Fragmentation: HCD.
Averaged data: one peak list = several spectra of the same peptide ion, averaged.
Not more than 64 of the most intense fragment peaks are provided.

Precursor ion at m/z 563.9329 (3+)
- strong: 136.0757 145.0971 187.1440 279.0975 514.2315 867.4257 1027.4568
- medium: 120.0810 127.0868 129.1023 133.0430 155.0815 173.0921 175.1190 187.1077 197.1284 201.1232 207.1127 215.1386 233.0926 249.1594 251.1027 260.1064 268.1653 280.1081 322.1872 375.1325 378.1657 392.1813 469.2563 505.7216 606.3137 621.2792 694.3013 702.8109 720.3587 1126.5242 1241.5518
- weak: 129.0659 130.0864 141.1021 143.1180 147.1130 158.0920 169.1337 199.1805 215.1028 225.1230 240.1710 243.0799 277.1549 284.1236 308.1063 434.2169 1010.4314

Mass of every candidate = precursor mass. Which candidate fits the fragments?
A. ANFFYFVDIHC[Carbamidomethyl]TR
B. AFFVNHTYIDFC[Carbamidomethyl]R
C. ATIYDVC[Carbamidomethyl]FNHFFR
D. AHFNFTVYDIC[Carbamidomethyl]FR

Candidate C, ATIYDVC[Carbamidomethyl]FNHFFR.

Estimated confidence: 99%
Peak labels: 120.0810 -> imm F, 133.0430 -> imm C(cam), 136.0757 -> imm Y, 145.0971 -> a2, 155.0815 -> b2-H2O, 158.0920 -> y1-NH3, 173.0921 -> b2, 175.1190 -> y1, 187.1077 -> DV-CO internal, 187.1440 -> TI-CO internal, 197.1284 -> TI-H2O internal, 215.1028 -> DV internal, 215.1386 -> TI internal, 249.1594 -> IY-CO internal, 251.1027 -> YD-CO internal, 260.1064 -> VC[Carbamidomethyl] internal, 268.1653 -> b3-H2O, 277.1549 -> IY internal, 279.0975 -> YD internal, 280.1081 -> C[Carbamidomethyl]F-CO internal, 308.1063 -> C[Carbamidomethyl]F internal, 322.1872 -> y2, 375.1325 -> DVC[Carbamidomethyl] internal, 378.1657 -> YDV internal, 392.1813 -> IYD internal, 434.2169 -> y6^2+, 469.2563 -> y3, 505.7216 -> y7-NH3^2+, 514.2315 -> y7^2+, 606.3137 -> y4, 621.2792 -> y9^2+, 694.3013 -> y10-NH3^2+, 702.8109 -> y10^2+, 720.3587 -> y5, 867.4257 -> y6, 1010.4314 -> y7-NH3, 1027.4568 -> y7, 1126.5242 -> y8, 1241.5518 -> y9